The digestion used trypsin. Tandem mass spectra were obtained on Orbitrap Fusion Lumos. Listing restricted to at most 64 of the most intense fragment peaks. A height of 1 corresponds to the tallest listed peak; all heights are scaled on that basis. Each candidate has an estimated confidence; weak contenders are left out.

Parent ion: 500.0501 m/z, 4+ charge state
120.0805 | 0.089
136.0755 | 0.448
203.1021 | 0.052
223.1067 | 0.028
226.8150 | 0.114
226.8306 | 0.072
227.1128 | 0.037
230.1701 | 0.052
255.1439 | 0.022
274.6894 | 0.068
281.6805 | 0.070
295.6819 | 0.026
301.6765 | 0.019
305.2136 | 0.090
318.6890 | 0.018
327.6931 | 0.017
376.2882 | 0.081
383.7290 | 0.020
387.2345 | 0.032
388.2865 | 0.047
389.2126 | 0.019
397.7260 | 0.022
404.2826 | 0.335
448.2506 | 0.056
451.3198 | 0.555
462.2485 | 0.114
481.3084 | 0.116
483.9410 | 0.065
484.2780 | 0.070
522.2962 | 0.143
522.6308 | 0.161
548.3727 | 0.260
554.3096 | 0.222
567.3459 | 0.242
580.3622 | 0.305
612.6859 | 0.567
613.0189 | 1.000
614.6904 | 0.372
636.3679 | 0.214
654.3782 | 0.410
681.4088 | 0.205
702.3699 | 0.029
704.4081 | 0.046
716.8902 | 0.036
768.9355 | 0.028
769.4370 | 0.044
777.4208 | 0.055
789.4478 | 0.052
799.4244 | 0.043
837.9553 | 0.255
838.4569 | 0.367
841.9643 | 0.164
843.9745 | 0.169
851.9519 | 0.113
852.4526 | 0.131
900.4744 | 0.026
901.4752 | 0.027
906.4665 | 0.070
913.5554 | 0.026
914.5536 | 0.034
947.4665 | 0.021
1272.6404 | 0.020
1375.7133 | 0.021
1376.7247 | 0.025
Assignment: (tmtpro)-REGFELAVSRPK(tmtpro)
Estimated probability: 0.99
Modifications: a TMTpro tag on the N-terminus and a TMTpro tag on K12
Chemical formula: C77[13C]14H151N21[15N]4O24
Share of listed intensity explained: 23%
Bonds covered: 8 of 11
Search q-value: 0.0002
Neutral mass: 1996.171 Da
Order not fixed by the main ion series: G3-F4, V8-R10
Explained peaks:
- y1, 451.32
- y2, 548.37
- y2++, 274.69
- y6++, 481.31
- y10++, 704.41
- y11++, 768.94
- b2++, 295.68
- b4++, 397.73
- b5++, 462.25
- b7++, 554.31
- b10+++, 483.94
- b4-NH3, 777.42
- b4-NH3++, 389.21
- b5-NH3, 906.47
- b10-NH3++, 716.89
- imm. F, 120.08
- tag ion, 305.21
- b10+++ isotope, 484.28
- y11++ isotope, 769.44